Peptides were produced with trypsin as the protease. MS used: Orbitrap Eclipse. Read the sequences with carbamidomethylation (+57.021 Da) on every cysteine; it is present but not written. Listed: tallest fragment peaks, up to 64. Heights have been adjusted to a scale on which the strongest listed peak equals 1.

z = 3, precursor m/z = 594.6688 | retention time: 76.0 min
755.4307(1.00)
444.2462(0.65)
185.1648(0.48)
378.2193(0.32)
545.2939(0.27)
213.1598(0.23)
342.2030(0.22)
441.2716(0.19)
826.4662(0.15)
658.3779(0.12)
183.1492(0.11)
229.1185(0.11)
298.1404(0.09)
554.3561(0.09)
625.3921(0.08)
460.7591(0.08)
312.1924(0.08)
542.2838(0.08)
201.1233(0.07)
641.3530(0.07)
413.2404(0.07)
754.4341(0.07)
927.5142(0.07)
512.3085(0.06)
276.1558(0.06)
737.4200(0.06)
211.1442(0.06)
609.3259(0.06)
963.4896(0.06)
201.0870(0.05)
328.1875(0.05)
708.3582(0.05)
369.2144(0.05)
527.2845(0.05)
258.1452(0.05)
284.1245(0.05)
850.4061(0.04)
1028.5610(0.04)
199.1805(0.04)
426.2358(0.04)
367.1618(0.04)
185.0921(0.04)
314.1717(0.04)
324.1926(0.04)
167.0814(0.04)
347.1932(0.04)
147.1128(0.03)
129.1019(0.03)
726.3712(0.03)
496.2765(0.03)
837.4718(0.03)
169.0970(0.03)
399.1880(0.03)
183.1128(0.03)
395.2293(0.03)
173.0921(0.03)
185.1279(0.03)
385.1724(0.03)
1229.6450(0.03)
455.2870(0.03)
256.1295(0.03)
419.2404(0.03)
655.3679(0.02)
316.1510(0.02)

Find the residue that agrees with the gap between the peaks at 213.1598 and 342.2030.
The observed gap, 129.0432, agrees with the residue mass of glutamate (E), 129.0426.

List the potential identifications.
#1 IVEVIAETTAPLTPAEK (prob. 0.99)

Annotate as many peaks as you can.
147.1128 -> y1, 276.1558 -> y2, 347.1932 -> y3, 444.2462 -> y4, 545.2939 -> y5, 658.3779 -> y6, 755.4307 -> y7, 378.2193 -> y7(2+), 826.4662 -> y8, 927.5142 -> y9, 1028.5610 -> y10, 213.1598 -> b2, 342.2030 -> b3, 441.2716 -> b4, 554.3561 -> b5, 625.3921 -> b6, 754.4341 -> b7, 129.1019 -> y1-18, 258.1452 -> y2-18, 426.2358 -> y4-18, 527.2845 -> y5-18, 641.3530 -> y6-17, 737.4200 -> y7-18, 369.2144 -> y7-18(2+), 324.1926 -> b3-18, 837.4718 -> b8-18, 185.1648 -> a2, 169.0970 -> internal AP, 173.0921 -> internal TA, 183.1492 -> internal PL-28, 185.1279 -> internal IA, 201.0870 -> internal AE, 201.1233 -> internal VE-28, 211.1442 -> internal PL, 229.1185 -> internal VE, 298.1404 -> internal PAE, 312.1924 -> internal PLT, 314.1717 -> internal IAE, 328.1875 -> internal VEV, 399.1880 -> internal TPAE, 413.2404 -> internal EVIA, 609.3259 -> internal PLTPAE

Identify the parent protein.
Protein TIC 62, chloroplastic (TIC62, Q8SKU2, Pisum sativum), residues 312 to 328 (not unique: other genes encoding it, 1).

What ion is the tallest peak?
You are looking at y7 at m/z 755.4307, which corresponds to the last 7 residues (PLTPAEK), charge 1+.

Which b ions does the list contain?
b2, b3, b4, b5, b6 and b7.

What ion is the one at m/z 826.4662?
Ion y8 is the peak at m/z 826.4662: the last 8 residues (APLTPAEK), charge 1+.